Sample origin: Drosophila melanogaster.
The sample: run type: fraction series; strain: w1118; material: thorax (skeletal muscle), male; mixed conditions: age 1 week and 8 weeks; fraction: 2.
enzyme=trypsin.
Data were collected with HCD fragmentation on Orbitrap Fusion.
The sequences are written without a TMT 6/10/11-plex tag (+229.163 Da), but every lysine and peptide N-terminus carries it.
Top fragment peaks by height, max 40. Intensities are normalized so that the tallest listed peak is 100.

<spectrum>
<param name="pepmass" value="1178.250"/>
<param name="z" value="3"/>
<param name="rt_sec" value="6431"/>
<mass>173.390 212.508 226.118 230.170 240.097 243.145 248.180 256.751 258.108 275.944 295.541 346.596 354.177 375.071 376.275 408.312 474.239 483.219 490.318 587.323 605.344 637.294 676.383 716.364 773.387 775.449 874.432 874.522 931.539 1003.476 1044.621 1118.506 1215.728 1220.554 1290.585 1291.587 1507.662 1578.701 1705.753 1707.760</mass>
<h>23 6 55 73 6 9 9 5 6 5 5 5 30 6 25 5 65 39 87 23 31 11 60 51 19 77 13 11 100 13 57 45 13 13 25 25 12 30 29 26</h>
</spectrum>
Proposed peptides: {"EDLEGTEDTASEAQPQQEMGILGVVADNK": "firm"}
Chemical formula: C142[13C]8H244N36[15N]2O57S
Calculated monoisotopic mass: 3531.7292 Da
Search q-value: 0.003
Precursor neutral mass: 3531.728 Da
Residues the ladder does not order: E1-D2, T9-A10, S11-Q14, P15-I21
Peak annotations:
226.12,internal QP
230.17,intact tag
240.10,internal QE-18
258.11,internal QE
354.18,internal QPQ
376.28,y1
474.24,b2
483.22,internal PQQE
490.32,y2
587.32,b3
605.34,y3
676.38,y4
716.36,b4
773.39,b5
775.45,y5
874.43,b6
874.52,y6
931.54,y7
1003.48,b7
1044.62,y8
1118.51,b8
1290.59,b10
1291.59,b10 isotope
1705.75,b14